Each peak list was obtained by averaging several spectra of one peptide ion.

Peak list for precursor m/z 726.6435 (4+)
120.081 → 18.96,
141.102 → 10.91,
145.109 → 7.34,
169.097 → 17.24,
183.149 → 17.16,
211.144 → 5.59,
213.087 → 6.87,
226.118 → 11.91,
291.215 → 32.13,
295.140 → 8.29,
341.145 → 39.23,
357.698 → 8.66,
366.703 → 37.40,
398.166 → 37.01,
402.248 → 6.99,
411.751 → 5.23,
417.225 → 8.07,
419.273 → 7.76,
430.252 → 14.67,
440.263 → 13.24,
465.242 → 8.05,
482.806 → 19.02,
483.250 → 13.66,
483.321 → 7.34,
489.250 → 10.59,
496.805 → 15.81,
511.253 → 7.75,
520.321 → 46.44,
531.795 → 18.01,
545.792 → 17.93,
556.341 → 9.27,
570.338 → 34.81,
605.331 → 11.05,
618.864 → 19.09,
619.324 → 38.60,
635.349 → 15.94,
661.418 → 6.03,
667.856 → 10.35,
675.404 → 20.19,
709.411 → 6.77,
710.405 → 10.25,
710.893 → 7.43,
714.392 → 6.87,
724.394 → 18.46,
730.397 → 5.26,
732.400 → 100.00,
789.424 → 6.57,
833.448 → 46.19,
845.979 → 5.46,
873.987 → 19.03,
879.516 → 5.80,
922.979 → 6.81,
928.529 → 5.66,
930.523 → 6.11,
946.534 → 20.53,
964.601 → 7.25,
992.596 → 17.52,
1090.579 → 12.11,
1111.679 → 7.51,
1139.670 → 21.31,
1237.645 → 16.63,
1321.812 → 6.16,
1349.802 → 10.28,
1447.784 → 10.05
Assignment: (+144.10)-ERPIS(+79.97)LGIFPLPAGDGLLTPDTQK(+144.10)
Posterior probability: 99%
Modifications: an iTRAQ 4-plex tag on the N-terminus, phosphorylation on S5 and an iTRAQ 4-plex tag on K24
Chemical formula: C123[13C]6H212N31[15N]2O40P
Calculated mass: 2902.5449 Da
Matched intensity: 84%
Species: Mus musculus
Order not fixed by the main ion series: E1-R2, P3-G7, P12-G16
Labelled peaks:
120.081 → 18.96 (imm(F)),
141.102 → 10.91 (int. PA-CO),
145.109 → 7.34 (tag ion),
169.097 → 17.24 (int. PA),
183.149 → 17.16 (int. PI-CO),
211.144 → 5.59 (int. PI),
213.087 → 6.87 (int. PD),
226.118 → 11.91 (int. PAG),
291.215 → 32.13 (y1),
295.140 → 8.29 (unknown),
341.145 → 39.23 (int. PAGD),
357.698 → 8.66 (y5-H2O++),
366.703 → 37.40 (y5++),
398.166 → 37.01 (int. PAGDG),
402.248 → 6.99 (unknown),
411.751 → 5.23 (b6-H3PO4++),
417.225 → 8.07 (y6++),
419.273 → 7.76 (y2),
430.252 → 14.67 (b2),
440.263 → 13.24 (b7-H3PO4++),
465.242 → 8.05 (unknown),
482.806 → 19.02 (unknown),
483.250 → 13.66 (unknown),
483.321 → 7.34 (unknown),
489.250 → 10.59 (b7++),
496.805 → 15.81 (b8-H3PO4++),
511.253 → 7.75 (int. PAGDGL),
520.321 → 46.44 (y3),
531.795 → 18.01 (unknown),
545.792 → 17.93 (b8++),
556.341 → 9.27 (unknown),
570.338 → 34.81 (b9-H3PO4++),
605.331 → 11.05 (unknown),
618.864 → 19.09 (b10-H3PO4++),
619.324 → 38.60 (b9++),
635.349 → 15.94 (y4),
661.418 → 6.03 (unknown),
667.856 → 10.35 (b10++),
675.404 → 20.19 (b11-H3PO4++),
709.411 → 6.77 (b5-H3PO4),
710.405 → 10.25 (unknown),
710.893 → 7.43 (unknown),
714.392 → 6.87 (y5-H2O),
724.394 → 18.46 (b11++),
730.397 → 5.26 (unknown),
732.400 → 100.00 (y5),
789.424 → 6.57 (unknown),
833.448 → 46.19 (y6),
845.979 → 5.46 (unknown),
873.987 → 19.03 (b16-H3PO4++),
879.516 → 5.80 (b7-H3PO4),
922.979 → 6.81 (b16++),
928.529 → 5.66 (y7-H2O),
930.523 → 6.11 (b17-H3PO4++),
946.534 → 20.53 (y7),
964.601 → 7.25 (unknown),
992.596 → 17.52 (b8-H3PO4),
1090.579 → 12.11 (b8),
1111.679 → 7.51 (unknown),
1139.670 → 21.31 (b9-H3PO4),
1237.645 → 16.63 (b9),
1321.812 → 6.16 (unknown),
1349.802 → 10.28 (b11-H3PO4),
1447.784 → 10.05 (b11)

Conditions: The biological source of the sample is Mus musculus. Fragmented using HCD.